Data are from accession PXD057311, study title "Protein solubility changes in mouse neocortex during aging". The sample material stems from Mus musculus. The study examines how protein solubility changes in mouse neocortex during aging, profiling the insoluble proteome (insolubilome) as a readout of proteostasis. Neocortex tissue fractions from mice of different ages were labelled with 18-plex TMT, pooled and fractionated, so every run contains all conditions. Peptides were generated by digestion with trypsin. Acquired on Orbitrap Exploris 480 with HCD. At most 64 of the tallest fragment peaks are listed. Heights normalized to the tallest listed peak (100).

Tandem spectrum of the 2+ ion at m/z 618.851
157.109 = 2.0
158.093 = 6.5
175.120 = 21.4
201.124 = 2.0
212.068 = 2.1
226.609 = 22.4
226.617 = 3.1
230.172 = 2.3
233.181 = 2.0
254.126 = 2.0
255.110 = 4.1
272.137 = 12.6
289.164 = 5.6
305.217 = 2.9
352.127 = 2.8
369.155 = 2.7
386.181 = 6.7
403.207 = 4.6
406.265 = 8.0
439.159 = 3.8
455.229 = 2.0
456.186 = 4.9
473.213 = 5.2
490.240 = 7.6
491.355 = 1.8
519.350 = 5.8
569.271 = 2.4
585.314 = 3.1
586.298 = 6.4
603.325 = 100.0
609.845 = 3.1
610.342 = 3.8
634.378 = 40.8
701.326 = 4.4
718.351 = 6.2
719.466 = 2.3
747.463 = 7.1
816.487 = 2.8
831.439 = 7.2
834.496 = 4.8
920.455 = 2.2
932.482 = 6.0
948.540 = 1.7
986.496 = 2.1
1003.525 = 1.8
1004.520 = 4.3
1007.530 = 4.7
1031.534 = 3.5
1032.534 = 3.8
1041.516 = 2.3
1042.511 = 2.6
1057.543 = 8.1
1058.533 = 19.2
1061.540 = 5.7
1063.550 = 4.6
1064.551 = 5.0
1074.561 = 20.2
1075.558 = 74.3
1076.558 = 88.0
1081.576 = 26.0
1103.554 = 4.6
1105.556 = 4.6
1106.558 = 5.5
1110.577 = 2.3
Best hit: (tmtpro)-TLDISNNR
Confidence: 0.99
Runners-up: none
Modifications: a TMTpro tag on the N-terminus
Cleavages seen: 7 of 7
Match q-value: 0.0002
From protein: Oligodendrocyte-myelin glycoprotein (Omg, Q63912)
Organism: Mus musculus
Precursor neutral mass: 1235.687 Da
Labelled peaks: 157.109 is y1-H2O+; 158.093 is y1-NH3+; 175.120 is y1+; 201.124 is internal IS; 272.137 is y2-NH3+; 289.164 is y2+; 305.217 is intact tag; 386.181 is y3-NH3+; 403.207 is y3+; 406.265 is b1+; 473.213 is y4-NH3+; 490.240 is y4+; 491.355 is a2+; 519.350 is b2+; 585.314 is y5-H2O+; 586.298 is y5-NH3+; 603.325 is y5+; 609.845 is prec-H2O++; 610.342 is prec-NH3++; 634.378 is b3+; 701.326 is y6-NH3+; 718.351 is y6+; 719.466 is a4+; 747.463 is b4+; 816.487 is b5-H2O+; 831.439 is y7+; 834.496 is b5+; 948.540 is b6+